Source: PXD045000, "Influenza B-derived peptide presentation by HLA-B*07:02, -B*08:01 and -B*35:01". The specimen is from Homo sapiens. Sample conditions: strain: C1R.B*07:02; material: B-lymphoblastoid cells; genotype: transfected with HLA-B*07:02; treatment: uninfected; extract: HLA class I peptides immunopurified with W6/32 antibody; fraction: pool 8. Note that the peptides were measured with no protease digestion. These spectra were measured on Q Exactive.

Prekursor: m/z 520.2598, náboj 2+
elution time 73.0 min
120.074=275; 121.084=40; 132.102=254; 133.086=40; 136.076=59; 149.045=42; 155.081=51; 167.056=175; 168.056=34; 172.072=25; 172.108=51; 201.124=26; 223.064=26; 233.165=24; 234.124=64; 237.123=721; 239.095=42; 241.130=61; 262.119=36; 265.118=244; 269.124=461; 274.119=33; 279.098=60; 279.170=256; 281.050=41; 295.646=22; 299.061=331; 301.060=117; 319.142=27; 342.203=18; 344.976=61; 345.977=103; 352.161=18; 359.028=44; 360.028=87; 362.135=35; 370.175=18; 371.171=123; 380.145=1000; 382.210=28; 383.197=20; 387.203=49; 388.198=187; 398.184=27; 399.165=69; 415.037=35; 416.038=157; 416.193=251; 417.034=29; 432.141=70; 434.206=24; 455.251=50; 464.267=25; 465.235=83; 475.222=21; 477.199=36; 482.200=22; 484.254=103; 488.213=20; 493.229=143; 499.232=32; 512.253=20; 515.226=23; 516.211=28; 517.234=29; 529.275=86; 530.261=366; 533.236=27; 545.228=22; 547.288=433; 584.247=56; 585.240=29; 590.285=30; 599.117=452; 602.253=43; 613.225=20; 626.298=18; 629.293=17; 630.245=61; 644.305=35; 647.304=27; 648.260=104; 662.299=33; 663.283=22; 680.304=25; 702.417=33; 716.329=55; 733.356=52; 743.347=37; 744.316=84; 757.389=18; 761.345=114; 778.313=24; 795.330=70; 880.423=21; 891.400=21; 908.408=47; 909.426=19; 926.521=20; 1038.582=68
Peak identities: 132.102 y(1) +L, 279.170 y(2) +F, 547.288 y(5) +PGN, 265.118 b(2) +TY, 380.145 b(3) +D, 493.229 b(4) +L, 590.285 b(5) +P, 647.304 b(6) +G, 761.345 b(7) +N, 908.408 b(8) +F, 530.261 y(5)-NH3, 757.389 y(7)-H2O, 362.135 b(3)-H2O, 475.222 b(4)-H2O, 629.293 b(6)-H2O, 744.316 b(7)-NH3, 237.123 a(2), 465.235 a(4), 733.356 a(7), 880.423 a(8), 155.081 int(PG), 172.072 int(GN), 234.124 int(NF-CO), 262.119 int(NF), 269.124 int(PGN), 279.098 int(YD), 319.142 int(GNF), 382.210 int(LPGN), 416.193 int(PGNF), 136.076 immonium Y
Best hit: TYDLPGNFL
Conf.: 99%
Molecular formula: C49H70N10O15
Calculated mass: 1038.5022 Da
Precursor error: +2.7 ppm
Cleavages seen: 7 of 8
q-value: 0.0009
From protein: E3 UFM1-protein ligase 1 (UFL1, O94874)
Residues: 145-153